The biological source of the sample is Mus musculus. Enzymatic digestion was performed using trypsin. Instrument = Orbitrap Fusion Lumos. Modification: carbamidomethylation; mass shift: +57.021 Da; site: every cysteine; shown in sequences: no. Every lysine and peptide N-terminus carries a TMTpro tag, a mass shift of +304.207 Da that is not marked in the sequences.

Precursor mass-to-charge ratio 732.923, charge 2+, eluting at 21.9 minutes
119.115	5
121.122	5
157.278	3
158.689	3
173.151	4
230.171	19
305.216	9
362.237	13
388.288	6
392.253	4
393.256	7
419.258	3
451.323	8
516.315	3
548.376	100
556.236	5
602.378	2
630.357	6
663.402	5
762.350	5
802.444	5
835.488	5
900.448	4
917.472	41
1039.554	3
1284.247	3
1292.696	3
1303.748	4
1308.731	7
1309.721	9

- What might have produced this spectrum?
  GPGNTADPK (secure)

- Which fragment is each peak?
  451.323 [y1 +K], 548.376 [y2 +P], 663.402 [y3 +D], 835.488 [y5 +TA], 362.237 [b1 +G], 516.315 [b3 +PG], 630.357 [b4 +N], 802.444 [b6 +TA], 917.472 [b7 +D], 900.448 [b7-NH3], 556.236 [int PGNTAD], 305.216 [intact tag]

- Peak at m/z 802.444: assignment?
  The ion b6 gives the peak at m/z 802.444; it corresponds to the first 6 residues (GPGNTA), charge 1+.

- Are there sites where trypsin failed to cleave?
  Missed sites: 0.

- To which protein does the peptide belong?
  Serine/threonine-protein phosphatase 4 regulatory subunit 4 (Ppp4r4, Q8C0Y0), residues 846 to 854.

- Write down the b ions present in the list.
  b1, b3, b4, b6 and b7.